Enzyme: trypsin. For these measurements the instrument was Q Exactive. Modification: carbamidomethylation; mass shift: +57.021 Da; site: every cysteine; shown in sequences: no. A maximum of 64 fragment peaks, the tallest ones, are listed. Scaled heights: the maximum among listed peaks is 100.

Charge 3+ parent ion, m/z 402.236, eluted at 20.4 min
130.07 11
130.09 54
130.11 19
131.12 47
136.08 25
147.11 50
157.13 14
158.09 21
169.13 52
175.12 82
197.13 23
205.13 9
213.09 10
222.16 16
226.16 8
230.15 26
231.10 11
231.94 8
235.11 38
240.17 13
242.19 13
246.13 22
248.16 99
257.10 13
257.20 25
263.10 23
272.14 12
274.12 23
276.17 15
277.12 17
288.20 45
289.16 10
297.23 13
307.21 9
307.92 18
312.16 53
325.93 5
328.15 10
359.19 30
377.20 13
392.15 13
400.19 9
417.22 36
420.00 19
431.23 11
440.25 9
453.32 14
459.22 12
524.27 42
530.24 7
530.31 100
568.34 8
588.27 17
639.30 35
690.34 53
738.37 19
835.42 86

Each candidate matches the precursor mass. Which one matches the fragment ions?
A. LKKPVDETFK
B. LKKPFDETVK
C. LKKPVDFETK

Answer: C
Matched ions (b and y): 6 for A, 4 for B and 8 for C.

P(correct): 99%
Fragment matches: 147.11 -> y1; 248.16 -> y2; 377.20 -> y3; 524.27 -> y4; 639.30 -> y5; 738.37 -> y6; 835.42 -> y7; 242.19 -> b2; 130.09 -> y1-17; 230.15 -> y2-18; 359.19 -> y3-18; 312.16 -> internal PVD; 392.15 -> internal DFE; 440.25 -> internal KPVD; 453.32 -> internal KKPV; 459.22 -> internal PVDF; 588.27 -> internal PVDFE